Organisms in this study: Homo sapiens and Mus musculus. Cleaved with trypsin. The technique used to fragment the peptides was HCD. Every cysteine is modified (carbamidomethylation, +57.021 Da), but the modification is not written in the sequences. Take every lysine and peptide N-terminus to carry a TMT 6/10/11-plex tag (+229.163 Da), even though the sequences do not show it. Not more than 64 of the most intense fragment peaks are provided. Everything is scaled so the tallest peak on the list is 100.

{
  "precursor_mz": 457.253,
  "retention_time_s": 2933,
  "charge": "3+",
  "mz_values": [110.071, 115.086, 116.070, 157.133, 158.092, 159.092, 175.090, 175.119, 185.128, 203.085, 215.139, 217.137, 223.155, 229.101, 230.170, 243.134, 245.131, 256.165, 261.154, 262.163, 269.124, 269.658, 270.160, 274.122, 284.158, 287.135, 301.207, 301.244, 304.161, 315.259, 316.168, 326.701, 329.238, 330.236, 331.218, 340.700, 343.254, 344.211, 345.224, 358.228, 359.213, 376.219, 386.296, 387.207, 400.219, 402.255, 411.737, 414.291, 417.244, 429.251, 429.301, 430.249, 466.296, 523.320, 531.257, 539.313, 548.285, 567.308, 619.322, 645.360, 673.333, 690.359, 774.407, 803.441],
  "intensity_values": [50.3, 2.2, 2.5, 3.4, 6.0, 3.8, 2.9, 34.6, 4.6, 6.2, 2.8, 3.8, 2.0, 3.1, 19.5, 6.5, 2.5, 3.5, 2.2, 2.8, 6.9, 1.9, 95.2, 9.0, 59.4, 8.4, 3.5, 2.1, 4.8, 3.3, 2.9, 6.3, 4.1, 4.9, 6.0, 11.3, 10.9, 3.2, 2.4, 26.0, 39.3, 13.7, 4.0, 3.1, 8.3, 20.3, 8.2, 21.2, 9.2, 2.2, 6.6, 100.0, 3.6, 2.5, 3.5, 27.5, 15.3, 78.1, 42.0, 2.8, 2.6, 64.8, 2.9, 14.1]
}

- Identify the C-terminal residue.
  Arginine [R].

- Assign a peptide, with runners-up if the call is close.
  {"EAHLAAMLER": "99%"}

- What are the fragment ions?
  - Imm-H, 110.071
- internal-LA-CO, 157.133
- y1-NH3, 158.092
- internal-AM-CO, 175.090
- y1, 175.119
- internal-LA, 185.128
- internal-AM, 203.085
- internal-LE-CO, 215.139
- internal-ML-CO, 217.137
- cleaved tag, 230.170
- internal-LE, 243.134
- internal-ML, 245.131
- internal-LAA, 256.165
- internal-AAM, 274.122
- b3(2+), 284.158
- y2-NH3, 287.135
- y2, 304.161
- internal-AML, 316.168
- a1, 331.218
- b4(2+), 340.700
- b1, 359.213
- b5(2+), 376.219
- internal-LAAM, 387.207
- y3-NH3, 400.219
- a2, 402.255
- b6(2+), 411.737
- y3, 417.244
- b2, 430.249
- y4-NH3, 531.257
- a3, 539.313
- y4, 548.285
- b3, 567.308
- y5, 619.322
- y6-NH3, 673.333
- y6, 690.359
- y7, 803.441

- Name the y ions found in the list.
  y1, y2, y3, y4, y5, y6 and y7.